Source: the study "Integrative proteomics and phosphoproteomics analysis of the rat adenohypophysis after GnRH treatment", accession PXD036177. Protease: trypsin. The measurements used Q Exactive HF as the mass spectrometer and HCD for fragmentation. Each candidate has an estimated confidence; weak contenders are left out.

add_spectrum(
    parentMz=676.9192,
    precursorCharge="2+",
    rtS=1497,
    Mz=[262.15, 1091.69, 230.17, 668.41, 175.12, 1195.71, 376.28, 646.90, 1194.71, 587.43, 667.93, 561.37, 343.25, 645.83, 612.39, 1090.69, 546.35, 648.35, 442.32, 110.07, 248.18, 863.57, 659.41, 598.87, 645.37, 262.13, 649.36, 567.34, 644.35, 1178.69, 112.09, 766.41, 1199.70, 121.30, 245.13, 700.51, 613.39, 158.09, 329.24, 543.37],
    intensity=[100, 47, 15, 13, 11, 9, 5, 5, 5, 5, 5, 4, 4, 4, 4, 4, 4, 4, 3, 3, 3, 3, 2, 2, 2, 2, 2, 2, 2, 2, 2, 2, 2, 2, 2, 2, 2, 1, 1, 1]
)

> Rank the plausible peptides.
(tmt)-K(tmt)LYIDSR (confidence 95%)

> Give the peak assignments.
y1 175.12 | y2 262.15 | y6 766.41 | b1 587.43 | b2 700.51 | b3 863.57 | b5 1091.69 | b5++ 546.35 | y1-NH3 158.09 | y2-NH3 245.13 | precursor-NH3++ 668.41 | R-NH3 immonium 112.09 | intact tag 230.17

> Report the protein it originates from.
Vesicle-trafficking protein SEC22b (Sec22b, Q4KM74), residues 124 to 130.

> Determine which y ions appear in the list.
y1, y2 and y6.

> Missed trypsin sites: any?
1, after K1.

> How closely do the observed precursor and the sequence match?
The m/z calculates to 676.9187, so the error is +0.7 ppm.